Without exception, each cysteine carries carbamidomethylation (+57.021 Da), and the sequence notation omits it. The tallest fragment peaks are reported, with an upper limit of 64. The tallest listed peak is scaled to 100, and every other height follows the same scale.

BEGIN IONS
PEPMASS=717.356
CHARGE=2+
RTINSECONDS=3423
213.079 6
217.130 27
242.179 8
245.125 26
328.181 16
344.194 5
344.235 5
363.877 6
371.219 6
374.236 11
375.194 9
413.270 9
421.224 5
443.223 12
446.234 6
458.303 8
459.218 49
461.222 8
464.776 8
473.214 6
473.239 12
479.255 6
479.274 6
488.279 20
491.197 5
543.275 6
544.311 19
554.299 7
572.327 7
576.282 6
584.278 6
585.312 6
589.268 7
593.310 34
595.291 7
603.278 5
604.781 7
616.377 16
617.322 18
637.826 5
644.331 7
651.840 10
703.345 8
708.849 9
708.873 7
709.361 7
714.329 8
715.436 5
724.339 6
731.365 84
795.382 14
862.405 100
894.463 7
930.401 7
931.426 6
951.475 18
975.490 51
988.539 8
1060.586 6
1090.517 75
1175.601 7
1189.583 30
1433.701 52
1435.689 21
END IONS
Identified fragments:
y(3): 374.236
y(5): 488.279
y(6): 617.322
y(7): 731.365
y(8): 862.405
y(9): 975.490
y(10): 1090.517
y(11): 1189.583
y(11)++: 595.291
y(12)++: 651.840
b(3): 344.194
b(4): 459.218
b(6): 703.345
y(7)-NH3: 714.329
b(5)-H2O: 554.299
parent-NH3++: 708.849
parent: 1433.701
Candidate sequences:
1) MLVDLMNEGGLNK (prob. 99%)
PTMs: none
Formula: C60H104N16O20S2
Calculated mass: 1432.7054 Da
Share of listed intensity explained: 55%
Bond coverage: 9 of 12
Measured neutral mass: 1432.697 Da
Residues whose order the peaks leave open: L11-K13
Probably co-isolated: FVQAGSEVSALLGR (2+, m/z 717.39): b(4) 446.234, y(4) 458.303, y(6) 616.377, y(10) 988.539

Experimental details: The proteins were cleaved with trypsin.